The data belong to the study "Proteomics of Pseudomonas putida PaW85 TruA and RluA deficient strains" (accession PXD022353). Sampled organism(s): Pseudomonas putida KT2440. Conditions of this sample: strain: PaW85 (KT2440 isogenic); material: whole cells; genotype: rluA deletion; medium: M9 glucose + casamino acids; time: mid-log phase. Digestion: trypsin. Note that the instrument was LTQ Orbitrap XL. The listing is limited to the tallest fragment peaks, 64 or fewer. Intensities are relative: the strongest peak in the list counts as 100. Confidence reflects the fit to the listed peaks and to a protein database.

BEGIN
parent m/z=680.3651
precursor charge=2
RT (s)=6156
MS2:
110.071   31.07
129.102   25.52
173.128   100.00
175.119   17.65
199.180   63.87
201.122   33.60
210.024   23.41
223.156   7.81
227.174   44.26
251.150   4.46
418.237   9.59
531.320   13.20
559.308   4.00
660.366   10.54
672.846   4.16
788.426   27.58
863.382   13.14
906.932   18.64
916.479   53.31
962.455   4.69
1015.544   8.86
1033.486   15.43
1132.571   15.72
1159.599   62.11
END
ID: TVGSVQQELATAR, probability 0.99
Modifications: none
Precursor mass error: +0.2 ppm
Explained intensity: 55%
Bonds covered: 8 of 12
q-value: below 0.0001
Source protein: SPOR domain-containing protein (PP_5077, Q88CV3)
Protein positions: 517-529
Observed mass: 1358.716 Da
Identified fragments:
* 173.13 = a2
* 175.12 = y1
* 201.12 = b2
* 418.24 = y4
* 531.32 = y5
* 660.37 = y6
* 788.43 = y7
* 916.48 = y8
* 1015.54 = y9
* 1159.60 = y11